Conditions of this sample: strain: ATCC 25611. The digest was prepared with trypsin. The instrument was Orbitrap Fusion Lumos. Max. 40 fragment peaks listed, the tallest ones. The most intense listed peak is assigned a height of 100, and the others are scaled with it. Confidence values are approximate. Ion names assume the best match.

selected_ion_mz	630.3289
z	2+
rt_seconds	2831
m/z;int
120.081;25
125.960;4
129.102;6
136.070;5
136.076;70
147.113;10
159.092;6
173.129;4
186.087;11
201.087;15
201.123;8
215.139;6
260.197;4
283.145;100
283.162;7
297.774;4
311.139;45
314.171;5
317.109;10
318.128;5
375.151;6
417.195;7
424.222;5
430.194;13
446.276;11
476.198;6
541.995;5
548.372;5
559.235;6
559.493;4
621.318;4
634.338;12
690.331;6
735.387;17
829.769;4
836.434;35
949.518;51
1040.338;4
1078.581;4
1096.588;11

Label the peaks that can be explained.
mz,ion
147.113,y1 +K
260.197,y2 +L
446.276,y3 +W
634.338,y5 +GM
735.387,y6 +T
836.434,y7 +T
949.518,y8 +L
1096.588,y9 +F
311.139,b2 +YF
424.222,b3 +L
129.102,y1-H2O
1078.581,y9-H2O
283.145,a2
621.318,precursor-H2O^2
215.139,internal-LT
318.128,internal-MW
375.151,internal-GMW
476.198,internal-TGMW
120.081,Imm-F
136.076,Imm-Y
159.092,Imm-W

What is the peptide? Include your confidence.
YFLTTGMWLK (confident)

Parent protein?
Uncharacterized protein (CTM46_11030, A0A2D3LNS7), residues 10 to 19; the same sequence is also encoded elsewhere (other genes: 8).

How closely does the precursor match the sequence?
With a calculated m/z of 630.3283, the error comes to +1.0 ppm.